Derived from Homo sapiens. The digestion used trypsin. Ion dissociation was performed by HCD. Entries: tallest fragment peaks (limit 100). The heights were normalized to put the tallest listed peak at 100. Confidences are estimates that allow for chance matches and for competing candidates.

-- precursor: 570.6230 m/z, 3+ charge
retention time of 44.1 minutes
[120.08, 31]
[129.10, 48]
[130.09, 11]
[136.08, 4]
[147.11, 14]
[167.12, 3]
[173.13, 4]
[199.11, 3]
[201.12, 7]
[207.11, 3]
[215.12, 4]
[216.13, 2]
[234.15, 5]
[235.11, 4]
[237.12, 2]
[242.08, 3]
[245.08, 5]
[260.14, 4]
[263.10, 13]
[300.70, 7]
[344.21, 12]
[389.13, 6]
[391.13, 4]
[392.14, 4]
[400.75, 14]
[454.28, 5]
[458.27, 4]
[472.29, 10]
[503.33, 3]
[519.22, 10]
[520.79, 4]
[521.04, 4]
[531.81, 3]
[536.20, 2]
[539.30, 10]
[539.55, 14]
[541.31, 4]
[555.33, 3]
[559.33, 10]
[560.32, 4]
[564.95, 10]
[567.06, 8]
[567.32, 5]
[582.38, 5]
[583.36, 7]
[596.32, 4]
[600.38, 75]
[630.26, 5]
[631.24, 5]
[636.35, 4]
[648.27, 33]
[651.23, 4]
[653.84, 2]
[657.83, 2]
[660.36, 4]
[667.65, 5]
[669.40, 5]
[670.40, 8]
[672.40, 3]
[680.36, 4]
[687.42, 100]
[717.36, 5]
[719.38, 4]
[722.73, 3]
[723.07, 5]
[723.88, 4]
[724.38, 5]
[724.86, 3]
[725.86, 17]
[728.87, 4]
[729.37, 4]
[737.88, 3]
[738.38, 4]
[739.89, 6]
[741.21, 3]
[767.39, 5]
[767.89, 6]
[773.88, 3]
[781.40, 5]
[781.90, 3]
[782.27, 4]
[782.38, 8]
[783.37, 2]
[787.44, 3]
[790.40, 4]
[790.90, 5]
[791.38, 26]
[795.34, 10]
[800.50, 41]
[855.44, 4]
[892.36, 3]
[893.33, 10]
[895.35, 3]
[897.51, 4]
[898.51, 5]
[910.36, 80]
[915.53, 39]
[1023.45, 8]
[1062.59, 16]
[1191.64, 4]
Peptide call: KMGSDEFDISPRISK, 0.99
PTMs: none
Molecular formula: C73H120N20O25S
Mass error: +1.0 ppm
Cleavages seen: 12 of 14
Protein: MAX gene-associated protein (MGA, Q8IWI9)
Position in protein: 2532-2546
Residues whose order the peaks leave open: G3-S4, R12-I13
Peak annotations: y(6) 687.42, b(8) 910.36, y(5) 600.38, y(1)-H2O 129.10, y(7) 800.50, y(8) 915.53, b(6) 648.27, immonium F 120.08, y(14)(2+) 791.38, y(13)(2+) 725.86, y(9) 1062.59, y(7)(2+) 400.75, y(1) 147.11, internal FD 263.10, y(6)(2+) 344.21, y(1)-NH3 130.09, b(5) 519.22, b(7) 795.34, b(8)-NH3 893.33, prec-NH3(3+) 564.95, b(14)(2+) 782.38, b(9) 1023.45, y(5)(2+) 300.70, y(5)-NH3 583.36, internal IS 201.12, internal GSDE 389.13, y(2) 234.15, y(5)-H2O 582.38, b(6)-NH3 631.24, internal ISPR 454.28, y(6)-H2O 669.40, internal DE 245.08, y(8)-H2O 13C 898.51, b(6)-H2O 630.26, y(8)-H2O 897.51, internal DEF 392.14, y(10)(2+) 596.32, internal FD-CO 235.11, y(10) 1191.64, internal IS-CO 173.13, y(8)(2+) 458.27, internal MGSD 391.13, b(2) 260.14, b(8)-H2O 892.36, y(9)(2+) 531.81, y(4) 503.33, y(2)-H2O 216.13, y(11)(2+) 653.84